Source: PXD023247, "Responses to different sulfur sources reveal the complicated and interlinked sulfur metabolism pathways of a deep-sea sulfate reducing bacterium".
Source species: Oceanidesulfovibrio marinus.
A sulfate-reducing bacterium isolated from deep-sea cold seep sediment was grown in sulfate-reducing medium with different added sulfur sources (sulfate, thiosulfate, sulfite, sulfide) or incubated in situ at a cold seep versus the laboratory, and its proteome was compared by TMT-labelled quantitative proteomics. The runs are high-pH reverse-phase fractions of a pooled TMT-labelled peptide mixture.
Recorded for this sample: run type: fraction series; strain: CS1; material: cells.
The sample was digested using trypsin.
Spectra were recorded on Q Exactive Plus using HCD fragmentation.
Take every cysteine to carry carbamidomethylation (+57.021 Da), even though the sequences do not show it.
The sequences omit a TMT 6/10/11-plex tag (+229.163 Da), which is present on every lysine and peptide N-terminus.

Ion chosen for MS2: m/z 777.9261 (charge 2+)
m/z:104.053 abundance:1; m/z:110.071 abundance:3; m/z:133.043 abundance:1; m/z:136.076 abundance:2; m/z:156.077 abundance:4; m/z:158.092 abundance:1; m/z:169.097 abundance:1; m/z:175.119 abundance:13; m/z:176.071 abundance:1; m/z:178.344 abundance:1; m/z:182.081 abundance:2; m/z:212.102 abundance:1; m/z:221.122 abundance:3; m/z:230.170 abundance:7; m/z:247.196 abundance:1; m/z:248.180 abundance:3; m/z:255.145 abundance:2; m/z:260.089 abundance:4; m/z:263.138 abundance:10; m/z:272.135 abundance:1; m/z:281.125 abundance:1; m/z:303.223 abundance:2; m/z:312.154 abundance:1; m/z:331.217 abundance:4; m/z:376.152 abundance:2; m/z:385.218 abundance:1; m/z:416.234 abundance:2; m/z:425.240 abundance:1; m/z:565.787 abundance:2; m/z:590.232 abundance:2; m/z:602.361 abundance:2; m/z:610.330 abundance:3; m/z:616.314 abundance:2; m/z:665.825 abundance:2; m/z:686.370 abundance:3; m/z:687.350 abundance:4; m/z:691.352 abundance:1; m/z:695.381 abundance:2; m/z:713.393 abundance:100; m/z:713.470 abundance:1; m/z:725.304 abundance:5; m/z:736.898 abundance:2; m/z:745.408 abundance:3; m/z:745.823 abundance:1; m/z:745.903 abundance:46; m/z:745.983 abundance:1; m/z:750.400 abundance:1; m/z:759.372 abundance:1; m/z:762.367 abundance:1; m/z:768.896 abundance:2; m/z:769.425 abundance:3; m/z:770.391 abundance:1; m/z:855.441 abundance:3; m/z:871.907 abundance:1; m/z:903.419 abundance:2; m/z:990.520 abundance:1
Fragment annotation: 175.119 = y1; 230.170 = whole tag; 769.425 = precursor-NH3++; 110.071 = immonium H; 416.234 = b2; 158.092 = y1-NH3
Best candidate: GEVSAAVTVEAHR (prob. 0.60)
Neutral mass: 1553.838 Da